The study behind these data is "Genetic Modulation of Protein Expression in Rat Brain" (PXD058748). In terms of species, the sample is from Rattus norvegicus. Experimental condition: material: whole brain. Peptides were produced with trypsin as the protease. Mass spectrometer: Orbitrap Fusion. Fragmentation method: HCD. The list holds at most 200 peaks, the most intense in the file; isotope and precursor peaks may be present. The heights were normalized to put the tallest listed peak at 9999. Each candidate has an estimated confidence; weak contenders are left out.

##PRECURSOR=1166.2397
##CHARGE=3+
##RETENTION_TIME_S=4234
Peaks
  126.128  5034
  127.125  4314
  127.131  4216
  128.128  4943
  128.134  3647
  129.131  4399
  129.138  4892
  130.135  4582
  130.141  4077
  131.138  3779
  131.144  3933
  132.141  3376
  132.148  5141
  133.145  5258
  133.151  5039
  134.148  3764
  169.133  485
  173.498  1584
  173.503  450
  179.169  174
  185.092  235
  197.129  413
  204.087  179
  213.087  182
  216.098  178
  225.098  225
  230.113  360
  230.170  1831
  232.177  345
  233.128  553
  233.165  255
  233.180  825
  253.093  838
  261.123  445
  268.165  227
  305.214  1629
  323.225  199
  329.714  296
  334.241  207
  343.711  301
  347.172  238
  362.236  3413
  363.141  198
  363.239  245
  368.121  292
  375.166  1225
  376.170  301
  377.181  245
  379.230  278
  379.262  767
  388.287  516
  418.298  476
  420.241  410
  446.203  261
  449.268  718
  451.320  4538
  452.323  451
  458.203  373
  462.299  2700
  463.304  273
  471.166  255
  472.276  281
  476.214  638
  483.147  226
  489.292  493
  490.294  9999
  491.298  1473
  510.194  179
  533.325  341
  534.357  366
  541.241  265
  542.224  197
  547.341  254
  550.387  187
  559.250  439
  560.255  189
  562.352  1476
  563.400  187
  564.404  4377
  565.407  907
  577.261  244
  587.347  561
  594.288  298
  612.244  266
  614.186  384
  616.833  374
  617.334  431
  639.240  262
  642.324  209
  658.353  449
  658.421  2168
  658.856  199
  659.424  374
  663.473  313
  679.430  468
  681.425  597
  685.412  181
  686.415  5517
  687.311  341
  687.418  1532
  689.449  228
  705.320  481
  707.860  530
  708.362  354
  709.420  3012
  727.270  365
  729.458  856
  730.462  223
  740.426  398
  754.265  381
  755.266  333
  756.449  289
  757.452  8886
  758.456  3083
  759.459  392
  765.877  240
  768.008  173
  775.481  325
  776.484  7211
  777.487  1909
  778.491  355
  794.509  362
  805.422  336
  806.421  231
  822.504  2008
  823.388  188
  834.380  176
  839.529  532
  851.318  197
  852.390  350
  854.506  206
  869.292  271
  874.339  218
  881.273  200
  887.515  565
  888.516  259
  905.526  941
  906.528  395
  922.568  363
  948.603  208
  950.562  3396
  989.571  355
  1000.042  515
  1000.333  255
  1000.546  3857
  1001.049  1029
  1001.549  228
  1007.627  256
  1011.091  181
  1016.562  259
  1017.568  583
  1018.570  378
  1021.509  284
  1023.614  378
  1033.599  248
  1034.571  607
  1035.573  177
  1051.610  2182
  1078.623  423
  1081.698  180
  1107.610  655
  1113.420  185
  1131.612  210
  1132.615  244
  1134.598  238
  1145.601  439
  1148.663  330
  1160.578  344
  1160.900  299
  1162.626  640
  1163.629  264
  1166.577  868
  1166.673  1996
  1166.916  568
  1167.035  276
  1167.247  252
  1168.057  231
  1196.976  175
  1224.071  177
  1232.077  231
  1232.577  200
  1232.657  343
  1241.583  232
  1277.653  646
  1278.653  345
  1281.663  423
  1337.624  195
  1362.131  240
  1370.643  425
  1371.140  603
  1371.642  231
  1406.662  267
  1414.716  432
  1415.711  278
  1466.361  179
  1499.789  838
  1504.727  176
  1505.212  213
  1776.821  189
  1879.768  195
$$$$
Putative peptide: (+304.21)-GQPVAPYNTTQFLMDDHDQEEPDLK(+304.21)
Confidence: almost certain
Mods: a TMTpro tag on the N-terminus and a TMTpro tag on K25; Molecular formula: C141[13C]14H236N34[15N]4O51S; Cleavages seen: 18 of 24; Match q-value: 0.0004; Protein match: Protein HEXIM1 (Hexim1, Q5M9G1); Position in protein: 194-218; Neutral mass: 3495.697 Da; Order taken from the database: T10-D16
Peak labels: 126.128 [reporter]; 127.125 [reporter]; 127.131 [reporter]; 128.128 [reporter]; 128.134 [reporter]; 129.131 [reporter]; 129.138 [reporter]; 130.135 [reporter]; 130.141 [reporter]; 131.138 [reporter]; 131.144 [reporter]; 132.141 [reporter]; 132.148 [reporter]; 133.145 [reporter]; 133.151 [reporter]; 134.148 [reporter]; 169.133 [internal PV-CO]; 185.092 [internal PD-CO]; 197.129 [internal PV]; 213.087 [internal PD]; 216.098 [internal NT]; 225.098 [internal DH-CO]; 230.113 [internal TQ]; 233.128 [internal PY-CO]; 253.093 [internal DH]; 261.123 [internal PY]; 268.165 [internal PVA]; 305.214 [intact tag]; 334.241 [a1]; 362.236 [b1]; 363.239 [b1 13C]; 368.121 [internal DDH]; 375.166 [internal PYN]; 376.170 [internal PYN 13C]; 377.181 [internal TQF]; 446.203 [internal APYN]; 451.320 [y1]; 452.323 [y1 13C]; 462.299 [a2]; 463.304 [a2 13C]; 476.214 [internal PYNT]; 483.147 [internal DDHD]; 490.294 [b2]; 491.298 [b2 13C]; 510.194 [internal HDQE]; 564.404 [y2]; 565.407 [y2 13C]; 577.261 [internal PYNTT]; 587.347 [b3]; 642.324 [internal PVAPYN]; 658.421 [a4]; 659.424 [a4 13C]; 679.430 [y3]; 686.415 [b4]; 687.418 [b4 13C]; 705.320 [internal PYNTTQ]; 707.860 [y9++]; 708.362 [y9++ 13C]; 729.458 [a5]; 730.462 [a5 13C]; 740.426 [b5-NH3]; 757.452 [b5]; 758.456 [b5 13C]; 759.459 [b5 13C2]; 776.484 [y4]; 777.487 [y4 13C]; 778.491 [y4 13C2]; 854.506 [b6]; 887.515 [y5-H2O]; 888.516 [y5-H2O 13C]; 905.526 [y5]; 906.528 [y5 13C]; 989.571 [a7]; 1000.546 [b7-NH3]; 1001.549 [b7-NH3 13C]; 1016.562 [y6-H2O]; 1017.568 [b7]; 1018.570 [b7 13C]; 1034.571 [y6]; 1035.573 [y6 13C]; 1131.612 [b8]; 1132.615 [b8 13C]; 1145.601 [y7-NH3]; 1160.578 [p-NH3+++]; 1162.626 [y7]; 1163.629 [y7 13C]; 1168.057 [b18++]; 1232.077 [b19++]; 1232.577 [b19++ 13C]; 1232.657 [b9]; 1277.653 [y8]; 1278.653 [y8 13C]; 1362.131 [y20-NH3++]; 1370.643 [y20++]; 1371.140 [y20++ 13C]; 1371.642 [y20++ 13C2]; 1414.716 [y9]; 1415.711 [y9 13C]